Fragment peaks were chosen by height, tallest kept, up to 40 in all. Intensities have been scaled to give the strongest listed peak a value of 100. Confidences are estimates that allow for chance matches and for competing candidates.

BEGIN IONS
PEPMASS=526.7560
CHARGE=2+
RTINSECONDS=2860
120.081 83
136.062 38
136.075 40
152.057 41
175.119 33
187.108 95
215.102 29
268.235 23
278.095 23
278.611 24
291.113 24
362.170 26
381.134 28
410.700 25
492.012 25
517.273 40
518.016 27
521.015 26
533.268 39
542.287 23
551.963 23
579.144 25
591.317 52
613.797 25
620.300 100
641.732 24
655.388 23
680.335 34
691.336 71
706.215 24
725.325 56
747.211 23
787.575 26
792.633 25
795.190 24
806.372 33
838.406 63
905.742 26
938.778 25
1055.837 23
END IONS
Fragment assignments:
120.081 imm F
175.119 y1
187.108 a2
215.102 b2
362.170 b3
410.700 y8-H2O(2+)
533.268 y5
620.300 y6
691.336 y7
838.406 y8
Interpretation: DVFASGSVDR 0.99
PTMs: none | Molecular formula: C44H69N13O17 | Monoisotopic mass: 1051.4934 Da | Mass error: +3.8 ppm | Backbone bonds with an ion: 5 of 9 | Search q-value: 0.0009 | Source protein: Uncharacterized protein (CHLRE_06g268450v5, A0A2K3DN52) | Location: 357-366 | Taxon: Chlamydomonas reinhardtii | Observed mass: 1051.497 Da | Order not shown by the fragments: D1-V2, G6-D9

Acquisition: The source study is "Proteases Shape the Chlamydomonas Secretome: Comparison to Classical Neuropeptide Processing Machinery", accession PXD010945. The analysed material came from Chlamydomonas reinhardtii. Sample conditions: material: soluble secretome of mating gametes; extract: SDS-PAGE gel slice, tryptic digest. Digest: trypsin. Run on Orbitrap Fusion.